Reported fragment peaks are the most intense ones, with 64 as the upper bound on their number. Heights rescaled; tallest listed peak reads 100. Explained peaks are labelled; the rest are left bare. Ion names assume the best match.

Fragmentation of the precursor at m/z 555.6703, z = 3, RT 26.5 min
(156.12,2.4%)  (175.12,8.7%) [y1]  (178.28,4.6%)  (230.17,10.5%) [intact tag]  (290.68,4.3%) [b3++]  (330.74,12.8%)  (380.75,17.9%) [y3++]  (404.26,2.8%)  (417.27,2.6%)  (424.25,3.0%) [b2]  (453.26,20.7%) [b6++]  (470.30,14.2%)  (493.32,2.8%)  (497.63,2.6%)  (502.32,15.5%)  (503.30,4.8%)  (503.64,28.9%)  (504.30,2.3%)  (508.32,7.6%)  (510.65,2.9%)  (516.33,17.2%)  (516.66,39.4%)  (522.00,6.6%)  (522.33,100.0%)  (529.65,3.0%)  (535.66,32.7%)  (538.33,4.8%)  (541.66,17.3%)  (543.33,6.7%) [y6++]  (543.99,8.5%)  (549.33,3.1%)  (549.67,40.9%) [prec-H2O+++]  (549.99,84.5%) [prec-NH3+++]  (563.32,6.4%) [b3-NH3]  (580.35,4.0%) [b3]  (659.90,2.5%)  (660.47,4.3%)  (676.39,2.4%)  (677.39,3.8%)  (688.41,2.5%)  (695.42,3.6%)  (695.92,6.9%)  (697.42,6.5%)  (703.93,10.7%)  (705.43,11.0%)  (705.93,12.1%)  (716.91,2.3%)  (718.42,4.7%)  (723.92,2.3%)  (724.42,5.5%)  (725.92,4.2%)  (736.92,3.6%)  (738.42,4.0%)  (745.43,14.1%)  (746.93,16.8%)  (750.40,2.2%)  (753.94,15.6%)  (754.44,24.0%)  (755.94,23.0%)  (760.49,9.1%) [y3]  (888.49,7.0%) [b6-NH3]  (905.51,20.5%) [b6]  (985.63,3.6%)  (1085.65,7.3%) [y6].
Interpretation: (tmt)-GHRPLDK(succ)K(tmt)R
How sure: fairly high, 90%
Mods: a TMT 6/10/11-plex tag on the N-terminus, succinylation on K7 and a TMT 6/10/11-plex tag on K8 | Elemental formula: C67[13C]8H127N21[15N]2O19 | Matched intensity: 32% | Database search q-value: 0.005 | Observed mass: 1663.989 Da | Stretches of unproven order: G1-H2, P4-D6, K7-K8

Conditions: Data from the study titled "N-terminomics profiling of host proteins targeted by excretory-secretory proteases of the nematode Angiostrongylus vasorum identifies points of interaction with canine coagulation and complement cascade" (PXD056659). Species listed for the study: Canis lupus familiaris and Angiostrongylus vasorum. Sample conditions: material: plasma (citrate); health: healthy; tmt channels: Angiostrongylus vasorum ESP-treated and PBS control, 5 dogs each; extract: post-polymer N-terminal peptides (TAILS). Digestion protease: trypsin. Peptides were fragmented with HCD and the spectra were recorded on Orbitrap Fusion Lumos.